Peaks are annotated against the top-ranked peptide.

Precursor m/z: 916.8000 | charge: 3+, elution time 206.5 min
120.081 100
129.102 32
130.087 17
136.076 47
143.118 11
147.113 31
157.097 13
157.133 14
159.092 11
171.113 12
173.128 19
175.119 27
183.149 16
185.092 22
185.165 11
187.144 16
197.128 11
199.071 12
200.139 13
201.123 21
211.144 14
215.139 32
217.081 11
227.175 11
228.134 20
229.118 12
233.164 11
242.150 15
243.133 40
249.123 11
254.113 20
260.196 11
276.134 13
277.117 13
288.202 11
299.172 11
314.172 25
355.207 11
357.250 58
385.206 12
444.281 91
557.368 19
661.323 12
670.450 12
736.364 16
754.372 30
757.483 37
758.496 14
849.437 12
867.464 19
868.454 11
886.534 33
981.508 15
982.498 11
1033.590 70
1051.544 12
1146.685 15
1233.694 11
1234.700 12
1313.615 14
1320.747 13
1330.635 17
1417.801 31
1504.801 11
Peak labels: 147.11 (y1 +K), 260.20 (y2 +I), 357.25 (y3 +P), 444.28 (y4 +S), 557.37 (y5 +I), 670.45 (y6 +L), 757.48 (y7 +S), 886.53 (y8 +E), 1033.59 (y9 +F), 1146.69 (y10 +L), 1233.69 (y11 +S), 1320.75 (y12 +S), 1417.80 (y13 +P), 1504.80 (y14 +S), 243.13 (b2 +LE), 314.17 (b3 +A), 385.21 (b4 +A), 754.37 (b9), 867.46 (b10 +L), 982.50 (b11 +N(deam)), 129.10 (y1-H2O), 130.09 (y1-NH3), 736.36 (b9-H2O), 849.44 (b10-H2O), 1313.62 (b14-H2O), 215.14 (a2), 157.10 (internal PS-CO), 173.13 (internal SL-CO), 183.15 (internal PI-CO), 185.09 (internal PS), 199.07 (internal ES-H2O), 201.12 (internal SL), 211.14 (internal PI), 217.08 (internal ES), 227.18 (internal LI), 229.12 (internal LN(deam)), 249.12 (internal FE-CO), 277.12 (internal FE), 661.32 (internal PSSLFE), 120.08 (imm F), 1234.70 (y11 isotope)
Leading candidate: LEAAGGPSALN(deam)FDSPSSLFESLISPIK (good, 85%); or LEAAGGPSALNFDSPSSLFESLISPIK via the M+1 peak (speculative, 10%)
Mods: deamidation on N11
Calculated monoisotopic mass: 2747.3905 Da
Error: -4.5 ppm
Cleavages seen: 20 of 26
Order taken from the database: L1-E2, G5-A9, F12-D13

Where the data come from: Biological source: Homo sapiens. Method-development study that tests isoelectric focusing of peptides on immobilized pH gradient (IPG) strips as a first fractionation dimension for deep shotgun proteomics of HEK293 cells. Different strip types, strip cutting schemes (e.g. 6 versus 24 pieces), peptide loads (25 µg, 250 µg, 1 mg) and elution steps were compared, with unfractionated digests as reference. Recorded for this sample: run type: fraction series; strain: HEK293; material: cells; dose: 250 µg peptide; fraction: 03. The protease here was trypsin. Fragmentation type: HCD.